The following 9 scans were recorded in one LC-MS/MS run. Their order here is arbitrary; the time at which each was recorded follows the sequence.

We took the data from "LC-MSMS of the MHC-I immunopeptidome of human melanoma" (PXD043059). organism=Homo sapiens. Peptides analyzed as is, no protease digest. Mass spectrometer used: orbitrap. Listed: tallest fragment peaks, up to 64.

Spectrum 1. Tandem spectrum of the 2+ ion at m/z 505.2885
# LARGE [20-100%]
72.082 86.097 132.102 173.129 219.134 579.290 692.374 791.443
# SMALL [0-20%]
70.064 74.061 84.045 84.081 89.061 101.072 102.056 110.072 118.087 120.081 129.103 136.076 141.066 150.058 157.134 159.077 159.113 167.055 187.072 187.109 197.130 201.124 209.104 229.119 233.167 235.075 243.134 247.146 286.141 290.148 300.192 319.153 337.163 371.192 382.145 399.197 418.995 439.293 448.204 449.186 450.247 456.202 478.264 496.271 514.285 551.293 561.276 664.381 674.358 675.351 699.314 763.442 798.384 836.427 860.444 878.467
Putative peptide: HAQLELVSL (99%)
Ions assigned: 86.097 -> L/I immonium, 692.374 -> b6, 219.134 -> y2, 72.082 -> V immonium, 579.290 -> b5, 132.102 -> y1, 791.443 -> b7, 201.124 -> y2-H2O, 450.247 -> b4, 110.072 -> H immonium, 664.381 -> a6, 337.163 -> b3, 209.104 -> b2, 187.109 -> internal-VS, 319.153 -> b3-H2O, 102.056 -> E immonium, 290.148 -> b5++, 84.045 -> E-H2O immonium, 674.358 -> b6-H2O, 675.351 -> b6-NH3, 243.134 -> internal-LE, 878.467 -> b8, 551.293 -> a5, 561.276 -> b5-H2O, 300.192 -> y3-H2O, 101.072 -> Q immonium, 159.113 -> internal-VS-CO, 371.192 -> internal-QLE
Recorded at 76.8 min

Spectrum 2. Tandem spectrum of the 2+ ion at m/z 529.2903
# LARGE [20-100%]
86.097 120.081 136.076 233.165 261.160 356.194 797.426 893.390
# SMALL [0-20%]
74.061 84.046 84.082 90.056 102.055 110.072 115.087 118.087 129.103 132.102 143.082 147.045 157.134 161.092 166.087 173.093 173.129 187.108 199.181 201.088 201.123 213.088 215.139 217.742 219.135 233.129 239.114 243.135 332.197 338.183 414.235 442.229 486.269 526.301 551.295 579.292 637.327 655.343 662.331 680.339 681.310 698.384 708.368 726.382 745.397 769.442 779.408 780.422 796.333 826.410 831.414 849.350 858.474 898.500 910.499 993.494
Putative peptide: FLAAGYGVLF (99%)
Ions assigned: 233.165 -> a2, 86.097 -> L/I immonium, 120.081 -> F immonium, 797.426 -> y8, 136.076 -> Y immonium, 261.160 -> b2, 779.408 -> b8, 726.382 -> y7, 680.339 -> b7, 655.343 -> y6, 332.197 -> b3, 166.087 -> y1, 143.082 -> internal-AA, 662.331 -> b7-H2O, 115.087 -> internal-AA-CO, 910.499 -> y9
Recorded at 61.0 min

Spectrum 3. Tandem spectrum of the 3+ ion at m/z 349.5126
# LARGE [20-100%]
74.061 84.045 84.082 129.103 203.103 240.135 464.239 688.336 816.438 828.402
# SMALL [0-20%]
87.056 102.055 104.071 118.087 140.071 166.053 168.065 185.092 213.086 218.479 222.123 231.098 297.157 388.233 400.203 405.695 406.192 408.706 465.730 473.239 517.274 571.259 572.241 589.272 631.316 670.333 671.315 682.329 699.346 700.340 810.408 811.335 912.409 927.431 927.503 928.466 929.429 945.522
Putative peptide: TEKGNERNV (99%)
Ions assigned: 688.336 -> y6, 74.061 -> a1, 84.045 -> E-H2O immonium, 816.438 -> y7, 464.239 -> y8-H2O++, 203.103 -> a2, 84.082 -> K-NH3 immonium, 517.274 -> y4, 473.239 -> y8++, 388.233 -> y3, 929.429 -> b8, 631.316 -> y5, 231.098 -> b2, 400.203 -> y7-NH3++, 102.055 -> E immonium, 118.087 -> y1, 928.466 -> y8-NH3, 671.315 -> y6-NH3, 912.409 -> b8-NH3, 87.056 -> N immonium, 670.333 -> y6-H2O, 213.086 -> b2-H2O
Recorded at 10.4 min

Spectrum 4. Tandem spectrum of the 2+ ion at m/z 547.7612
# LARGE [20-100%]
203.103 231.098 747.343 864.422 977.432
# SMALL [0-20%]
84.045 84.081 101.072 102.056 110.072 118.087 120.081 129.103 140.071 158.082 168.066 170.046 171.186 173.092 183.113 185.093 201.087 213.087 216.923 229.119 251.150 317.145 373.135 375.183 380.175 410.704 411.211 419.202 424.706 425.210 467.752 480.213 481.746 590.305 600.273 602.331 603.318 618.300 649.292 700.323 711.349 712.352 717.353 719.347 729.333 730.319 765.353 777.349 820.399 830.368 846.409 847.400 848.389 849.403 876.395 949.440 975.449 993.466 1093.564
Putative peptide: TEFDRQAEV (99%)
Ions assigned: 864.422 -> y7, 203.103 -> a2, 231.098 -> b2, 977.432 -> b8, 229.119 -> y2-H2O, 717.353 -> y6, 118.087 -> y1, 848.389 -> b7, 102.056 -> E immonium, 777.349 -> b6, 820.399 -> a7, 120.081 -> F immonium, 84.045 -> E-H2O immonium, 602.331 -> y5, 830.368 -> b7-H2O, 993.466 -> y8, 424.706 -> b7++, 649.292 -> b5, 201.087 -> internal-AE, 101.072 -> Q immonium, 847.400 -> y7-NH3, 846.409 -> y7-H2O, 949.440 -> a8, 419.202 -> internal-FDR, 213.087 -> b2-H2O, 173.092 -> internal-AE-CO, 975.449 -> y8-H2O, 380.175 -> b6-H2O++, 480.213 -> b8-H2O++, 700.323 -> y6-NH3
Recorded at 41.2 min

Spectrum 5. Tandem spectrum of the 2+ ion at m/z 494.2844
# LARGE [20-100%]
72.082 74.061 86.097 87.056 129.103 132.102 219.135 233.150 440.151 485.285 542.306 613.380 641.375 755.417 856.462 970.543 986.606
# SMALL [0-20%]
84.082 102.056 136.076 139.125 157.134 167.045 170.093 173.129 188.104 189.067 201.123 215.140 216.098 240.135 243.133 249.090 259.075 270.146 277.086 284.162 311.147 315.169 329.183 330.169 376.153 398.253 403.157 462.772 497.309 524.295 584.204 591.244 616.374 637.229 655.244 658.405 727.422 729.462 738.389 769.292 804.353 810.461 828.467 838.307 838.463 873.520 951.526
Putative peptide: RLQSGVNTL (99%)
Ions assigned: 86.097 -> L/I immonium, 755.417 -> b7, 641.375 -> b6, 132.102 -> y1, 542.306 -> b5, 613.380 -> a6, 856.462 -> b8, 72.082 -> V immonium, 74.061 -> T immonium, 87.056 -> N immonium, 233.150 -> y2, 485.285 -> b4, 216.098 -> internal-QS, 329.183 -> y3-H2O, 838.463 -> b8-H2O, 398.253 -> b3, 828.467 -> a8, 727.422 -> a7, 524.295 -> b5-H2O, 215.140 -> y2-H2O, 330.169 -> y3-NH3, 738.389 -> b7-NH3, 188.104 -> internal-QS-CO, 315.169 -> internal-VNT
Recorded at 42.6 min

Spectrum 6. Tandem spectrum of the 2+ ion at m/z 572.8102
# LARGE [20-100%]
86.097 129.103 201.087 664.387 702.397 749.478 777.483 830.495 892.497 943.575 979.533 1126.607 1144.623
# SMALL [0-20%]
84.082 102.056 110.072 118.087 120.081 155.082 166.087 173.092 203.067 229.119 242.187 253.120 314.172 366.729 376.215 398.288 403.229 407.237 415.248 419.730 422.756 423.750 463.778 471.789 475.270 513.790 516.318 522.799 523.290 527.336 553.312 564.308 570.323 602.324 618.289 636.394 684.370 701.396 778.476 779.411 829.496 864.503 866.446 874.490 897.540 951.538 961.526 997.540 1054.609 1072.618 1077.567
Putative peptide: RLKEHIDSF (99%)
Ions assigned: 892.497 -> b7, 749.478 -> a6, 777.483 -> b6, 86.097 -> L/I immonium, 664.387 -> b5, 979.533 -> b8, 961.526 -> b8-H2O, 636.394 -> a5, 84.082 -> K-NH3 immonium, 951.538 -> a8, 253.120 -> y2, 166.087 -> y1, 110.072 -> H immonium, 864.503 -> a7, 874.490 -> b7-H2O, 527.336 -> b4, 120.081 -> F immonium, 398.288 -> b3, 102.056 -> E immonium, 618.289 -> y5
Recorded at 35.8 min

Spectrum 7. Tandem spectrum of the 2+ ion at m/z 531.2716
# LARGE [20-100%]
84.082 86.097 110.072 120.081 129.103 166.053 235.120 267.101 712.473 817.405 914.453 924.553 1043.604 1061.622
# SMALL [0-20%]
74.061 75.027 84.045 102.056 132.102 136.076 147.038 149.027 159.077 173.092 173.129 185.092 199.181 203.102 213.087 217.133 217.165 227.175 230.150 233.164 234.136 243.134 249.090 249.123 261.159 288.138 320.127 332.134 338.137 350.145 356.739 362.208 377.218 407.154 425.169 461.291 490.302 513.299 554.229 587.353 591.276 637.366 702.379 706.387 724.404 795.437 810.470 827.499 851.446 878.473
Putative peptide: KTFLFSATM[+15.9949] (99%)
Ions assigned: 166.053 -> y1, 86.097 -> L/I immonium, 267.101 -> y2, 84.082 -> K-NH3 immonium, 120.081 -> F immonium, 249.090 -> y2-H2O, 795.437 -> b7, 320.127 -> y3-H2O, 878.473 -> b8-H2O, 637.366 -> b5, 74.061 -> T immonium, 362.208 -> internal-TFL, 203.102 -> y2-CH4SO, 425.169 -> y4, 377.218 -> b3, 102.056 -> y1-CH4SO, 230.150 -> b2, 490.302 -> b4, 338.137 -> y3, 554.229 -> y5-H2O, 706.387 -> b6-H2O, 724.404 -> b6
Probable second peptide in the scan: HPDPTRLLL (2+, m/z 531.31): 132.102 -> y1, 235.120 -> b2, 350.145 -> b3, 712.473 -> y6, 827.499 -> y7, 924.553 -> y8
Recorded at 66.1 min

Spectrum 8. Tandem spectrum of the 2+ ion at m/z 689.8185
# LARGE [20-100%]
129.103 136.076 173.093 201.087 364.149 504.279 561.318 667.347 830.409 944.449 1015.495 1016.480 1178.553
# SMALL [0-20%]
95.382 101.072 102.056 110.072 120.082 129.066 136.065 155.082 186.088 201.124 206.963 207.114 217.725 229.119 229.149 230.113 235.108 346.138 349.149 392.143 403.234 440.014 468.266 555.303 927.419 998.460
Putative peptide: AEYANYYTREV (99%)
Ions assigned: 944.449 -> y7, 136.076 -> Y immonium, 667.347 -> y5, 1015.495 -> y8, 1178.553 -> y9, 201.087 -> b2, 830.409 -> y6, 173.093 -> a2, 504.279 -> y4, 364.149 -> b3, 207.114 -> internal-YA-CO, 235.108 -> internal-YA, 102.056 -> E immonium, 403.234 -> y3, 229.119 -> y2-H2O, 998.460 -> y8-NH3, 186.088 -> internal-AN, 927.419 -> y7-NH3, 346.138 -> b3-H2O
Recorded at 52.9 min

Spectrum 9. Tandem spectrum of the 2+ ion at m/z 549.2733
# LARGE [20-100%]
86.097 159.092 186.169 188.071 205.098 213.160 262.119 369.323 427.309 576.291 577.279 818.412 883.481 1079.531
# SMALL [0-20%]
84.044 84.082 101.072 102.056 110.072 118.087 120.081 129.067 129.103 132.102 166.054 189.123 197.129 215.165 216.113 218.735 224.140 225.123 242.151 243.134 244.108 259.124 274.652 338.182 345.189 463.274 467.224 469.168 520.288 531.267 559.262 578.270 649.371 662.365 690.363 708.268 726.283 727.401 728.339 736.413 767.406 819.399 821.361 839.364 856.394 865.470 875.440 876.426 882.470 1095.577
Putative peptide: QLQSHIEGW (99%)
Ions assigned: 86.097 -> L/I immonium, 205.098 -> y1, 262.119 -> y2, 576.291 -> b5-H2O, 818.412 -> b7-H2O, 159.092 -> W immonium, 577.279 -> b5-NH3, 101.072 -> a1, 819.399 -> b7-NH3, 875.440 -> b8-H2O, 84.044 -> E-H2O immonium, 690.363 -> b6-NH3, 876.426 -> b8-NH3, 110.072 -> H immonium, 242.151 -> b2, 243.134 -> internal-IE, 345.189 -> b6-H2O++, 102.056 -> E immonium, 728.339 -> y6, 856.394 -> y7, 244.108 -> y2-H2O, 225.123 -> b2-NH3, 338.182 -> internal-SHI, 839.364 -> y7-NH3, 224.140 -> b2-H2O, 467.224 -> internal-SHIE
Recorded at 57.7 min